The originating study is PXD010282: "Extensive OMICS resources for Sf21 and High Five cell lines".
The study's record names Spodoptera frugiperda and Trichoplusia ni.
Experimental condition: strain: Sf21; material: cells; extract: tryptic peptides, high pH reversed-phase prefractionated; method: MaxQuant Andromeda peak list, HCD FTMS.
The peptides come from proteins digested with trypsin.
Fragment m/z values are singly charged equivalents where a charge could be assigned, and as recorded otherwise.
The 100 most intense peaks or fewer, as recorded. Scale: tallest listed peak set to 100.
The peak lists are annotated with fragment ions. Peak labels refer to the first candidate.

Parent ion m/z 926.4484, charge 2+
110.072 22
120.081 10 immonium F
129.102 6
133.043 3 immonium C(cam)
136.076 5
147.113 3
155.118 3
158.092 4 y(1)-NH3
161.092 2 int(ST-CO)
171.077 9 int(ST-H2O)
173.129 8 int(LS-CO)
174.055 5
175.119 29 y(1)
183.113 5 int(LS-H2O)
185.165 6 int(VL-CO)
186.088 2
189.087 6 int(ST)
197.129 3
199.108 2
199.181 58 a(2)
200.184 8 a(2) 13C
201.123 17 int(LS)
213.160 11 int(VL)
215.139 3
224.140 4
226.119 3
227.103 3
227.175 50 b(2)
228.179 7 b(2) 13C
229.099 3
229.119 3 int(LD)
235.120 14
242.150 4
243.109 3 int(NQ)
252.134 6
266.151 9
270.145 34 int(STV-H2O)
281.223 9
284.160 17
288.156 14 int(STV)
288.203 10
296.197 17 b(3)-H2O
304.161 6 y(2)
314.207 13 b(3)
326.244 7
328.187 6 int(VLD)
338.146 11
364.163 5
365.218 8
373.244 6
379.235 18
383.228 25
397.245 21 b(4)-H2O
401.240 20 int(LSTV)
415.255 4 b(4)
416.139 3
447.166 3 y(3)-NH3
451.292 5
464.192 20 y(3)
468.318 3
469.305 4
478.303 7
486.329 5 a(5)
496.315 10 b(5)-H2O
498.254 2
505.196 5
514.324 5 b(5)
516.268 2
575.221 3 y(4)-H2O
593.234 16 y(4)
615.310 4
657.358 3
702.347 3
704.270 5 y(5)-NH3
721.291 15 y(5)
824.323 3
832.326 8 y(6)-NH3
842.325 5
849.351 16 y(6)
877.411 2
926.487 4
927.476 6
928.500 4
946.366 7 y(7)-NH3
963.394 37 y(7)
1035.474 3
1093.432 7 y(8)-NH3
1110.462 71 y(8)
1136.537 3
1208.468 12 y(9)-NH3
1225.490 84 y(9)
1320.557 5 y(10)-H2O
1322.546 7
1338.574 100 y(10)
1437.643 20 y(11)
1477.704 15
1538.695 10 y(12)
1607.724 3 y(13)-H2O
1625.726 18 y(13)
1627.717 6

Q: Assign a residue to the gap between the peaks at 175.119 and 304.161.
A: Between the peaks lies a gap of 129.042, matching glutamate (E), for which the residue mass is 129.043.

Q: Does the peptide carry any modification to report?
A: Yes. On the peptide: carbamidomethylation on C13.

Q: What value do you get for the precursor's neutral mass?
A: The value is 1850.882 Da, the product of (m/z − 1.00728) and 2.

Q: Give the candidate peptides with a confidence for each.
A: {"ILSTVLDFNQQEC[Carbamidomethyl]ER": "high"}

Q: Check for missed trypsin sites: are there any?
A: Count: 0.

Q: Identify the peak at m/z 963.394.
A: m/z 963.394 represents y(7), namely the last 7 residues (NQQECER), charge 1+.

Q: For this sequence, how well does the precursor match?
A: Since the calculated m/z is 926.4489, the error works out to -0.5 ppm.